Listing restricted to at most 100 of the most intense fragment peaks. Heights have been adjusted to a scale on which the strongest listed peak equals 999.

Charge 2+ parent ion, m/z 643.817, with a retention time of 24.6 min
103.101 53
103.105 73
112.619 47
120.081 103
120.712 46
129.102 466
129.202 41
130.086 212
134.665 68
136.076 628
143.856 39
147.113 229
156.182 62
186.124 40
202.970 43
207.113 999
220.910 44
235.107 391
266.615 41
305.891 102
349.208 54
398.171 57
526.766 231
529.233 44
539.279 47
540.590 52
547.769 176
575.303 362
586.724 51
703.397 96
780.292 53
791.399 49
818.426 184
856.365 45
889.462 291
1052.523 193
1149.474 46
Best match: SFYADKPETTK (near certain)
Modified residues: none; Calculated monoisotopic mass: 1285.6190 Da; Protein match: Alpha-1-acid glycoprotein 2 (ORM2, P19652); Residues: 143-153; Protein's organism: Homo sapiens; Precursor neutral mass: 1285.619 Da; Peptide ends: one end was not made by the enzyme
Labelled peaks:
- 120.081: imm. F
- 129.102: y1-H2O
- 130.086: y1-NH3
- 136.076: imm. Y
- 147.113: y1
- 207.113: a2
- 235.107: b2
- 349.208: y3
- 398.171: b3
- 526.766: y9++
- 575.303: y5
- 703.397: y6
- 818.426: y7
- 889.462: y8
- 1052.523: y9

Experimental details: The sample was prepared from Homo sapiens. Proteolysis: trypsin. Acquired on Q Exactive HF.